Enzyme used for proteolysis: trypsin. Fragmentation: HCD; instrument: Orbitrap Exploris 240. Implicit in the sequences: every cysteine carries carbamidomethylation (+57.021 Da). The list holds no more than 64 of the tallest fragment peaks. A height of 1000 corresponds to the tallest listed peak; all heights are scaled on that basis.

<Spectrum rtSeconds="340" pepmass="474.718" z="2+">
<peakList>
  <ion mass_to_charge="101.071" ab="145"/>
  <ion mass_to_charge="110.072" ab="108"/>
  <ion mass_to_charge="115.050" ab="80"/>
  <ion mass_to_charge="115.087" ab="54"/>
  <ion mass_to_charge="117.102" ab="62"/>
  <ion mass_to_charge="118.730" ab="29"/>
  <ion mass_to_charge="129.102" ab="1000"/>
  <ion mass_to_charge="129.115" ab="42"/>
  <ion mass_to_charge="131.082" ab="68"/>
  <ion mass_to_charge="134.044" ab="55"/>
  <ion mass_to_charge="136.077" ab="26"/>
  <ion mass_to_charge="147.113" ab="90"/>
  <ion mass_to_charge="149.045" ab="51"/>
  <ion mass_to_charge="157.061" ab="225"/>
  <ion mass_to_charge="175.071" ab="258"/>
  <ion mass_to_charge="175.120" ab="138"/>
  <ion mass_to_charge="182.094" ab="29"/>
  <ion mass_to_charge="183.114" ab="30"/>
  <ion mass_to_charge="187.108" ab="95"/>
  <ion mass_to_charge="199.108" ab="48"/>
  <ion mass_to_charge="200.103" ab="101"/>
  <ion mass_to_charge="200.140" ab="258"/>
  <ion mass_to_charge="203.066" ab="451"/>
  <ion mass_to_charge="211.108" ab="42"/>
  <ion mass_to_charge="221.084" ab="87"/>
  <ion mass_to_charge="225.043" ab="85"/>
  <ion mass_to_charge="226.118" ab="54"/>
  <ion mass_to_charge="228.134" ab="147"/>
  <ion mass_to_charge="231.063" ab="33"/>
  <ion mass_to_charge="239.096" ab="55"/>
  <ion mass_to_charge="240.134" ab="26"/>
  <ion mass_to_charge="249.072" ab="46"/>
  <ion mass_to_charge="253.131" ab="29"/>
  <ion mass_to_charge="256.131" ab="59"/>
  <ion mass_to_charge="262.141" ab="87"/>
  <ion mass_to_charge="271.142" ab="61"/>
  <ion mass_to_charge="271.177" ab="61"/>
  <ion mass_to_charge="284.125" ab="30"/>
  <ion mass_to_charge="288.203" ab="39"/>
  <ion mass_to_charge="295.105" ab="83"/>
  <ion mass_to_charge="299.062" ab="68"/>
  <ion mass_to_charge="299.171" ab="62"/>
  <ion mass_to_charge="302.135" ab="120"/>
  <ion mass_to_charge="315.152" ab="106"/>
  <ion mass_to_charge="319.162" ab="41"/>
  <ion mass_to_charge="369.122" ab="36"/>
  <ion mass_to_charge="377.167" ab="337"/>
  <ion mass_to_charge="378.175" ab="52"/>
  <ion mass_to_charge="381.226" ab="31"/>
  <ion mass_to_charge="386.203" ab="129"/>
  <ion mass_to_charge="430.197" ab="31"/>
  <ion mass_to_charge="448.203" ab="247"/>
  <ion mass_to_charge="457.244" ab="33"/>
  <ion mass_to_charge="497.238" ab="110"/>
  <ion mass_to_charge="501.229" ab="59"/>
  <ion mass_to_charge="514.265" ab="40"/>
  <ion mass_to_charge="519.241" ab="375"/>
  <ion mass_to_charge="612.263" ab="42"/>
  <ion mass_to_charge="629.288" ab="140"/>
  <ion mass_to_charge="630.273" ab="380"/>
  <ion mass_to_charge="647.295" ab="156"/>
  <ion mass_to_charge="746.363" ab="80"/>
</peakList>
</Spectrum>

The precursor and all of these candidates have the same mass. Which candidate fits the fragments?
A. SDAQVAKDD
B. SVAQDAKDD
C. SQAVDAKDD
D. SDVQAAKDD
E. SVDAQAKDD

The answer is D, SDVQAAKDD.

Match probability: 0.99
Marked peaks: 203.066 b2 | 630.273 y6-NH3 | 519.241 y5 | 377.167 y3 | 175.071 a2 | 200.140 AK internal | 448.203 y4 | 647.295 y6 | 228.134 VQ internal | 101.071 imm. Q | 629.288 y6-H2O | 386.203 AAKD internal | 302.135 b3 | 315.152 y6-H2O++ | 200.103 QA internal | 746.363 y7 | 299.171 VQA internal | 271.177 AAK internal | 271.142 QAA internal | 501.229 b5 | 134.044 y1 | 249.072 y2 | 231.063 y2-H2O | 430.197 b4 | 284.125 b3-H2O